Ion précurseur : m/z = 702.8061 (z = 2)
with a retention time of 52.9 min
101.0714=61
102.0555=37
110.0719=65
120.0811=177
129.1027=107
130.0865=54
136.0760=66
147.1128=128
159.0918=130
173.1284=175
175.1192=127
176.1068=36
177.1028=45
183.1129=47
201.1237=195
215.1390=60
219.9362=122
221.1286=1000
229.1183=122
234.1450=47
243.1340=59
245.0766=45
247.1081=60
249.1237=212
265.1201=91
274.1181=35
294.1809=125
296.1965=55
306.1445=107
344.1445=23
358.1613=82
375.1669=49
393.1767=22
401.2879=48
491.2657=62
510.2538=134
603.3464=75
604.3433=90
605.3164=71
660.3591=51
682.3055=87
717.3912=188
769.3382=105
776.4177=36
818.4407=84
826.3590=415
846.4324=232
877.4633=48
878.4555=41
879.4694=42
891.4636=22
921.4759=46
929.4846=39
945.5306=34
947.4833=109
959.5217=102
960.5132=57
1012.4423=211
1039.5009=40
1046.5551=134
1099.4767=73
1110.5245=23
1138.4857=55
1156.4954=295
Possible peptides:
  TFGSWGSGDSEFK | almost certain
Modifications: none
Formula: C63H85N15O22
Source protein: Thin, isoform C (tn, B7YZK8)
Protein positions: 1479-1491
Organism: Drosophila melanogaster
Precursor neutral mass: 1403.598 Da
Order not shown by the fragments: T1-F2, G8-D9, S10-E11
Matched peaks:
- a2, 221.1286
- y8, 826.3590
- y11, 1156.4954
- b2, 249.1237
- y9, 1012.4423
- Imm-F, 120.0811
- y4, 510.2538
- Imm-W, 159.0918
- y1, 147.1128
- y2, 294.1809
- b3, 306.1445
- y1-H2O, 129.1027
- y7, 769.3382
- y6, 682.3055
- y10, 1099.4767
- y11-H2O, 1138.4857
- y1-NH3, 130.0865
- b4-H2O, 375.1669
- Imm-E, 102.0555
- SW internal, 274.1181
- b4, 393.1767
Apparently also in the isolation window: LDEVEDVLTTNR/2 at m/z 702.36, with y1 175.1192, b2 229.1183, b3 358.1613, y5 604.3433, y7 818.4407, y8 947.4833, y9 1046.5551

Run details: Biological source: Drosophila melanogaster. Experimental condition: material: flight muscle. Proteins were subjected to digestion with trypsin. Instrument and fragmentation method: Q Exactive HF, HCD.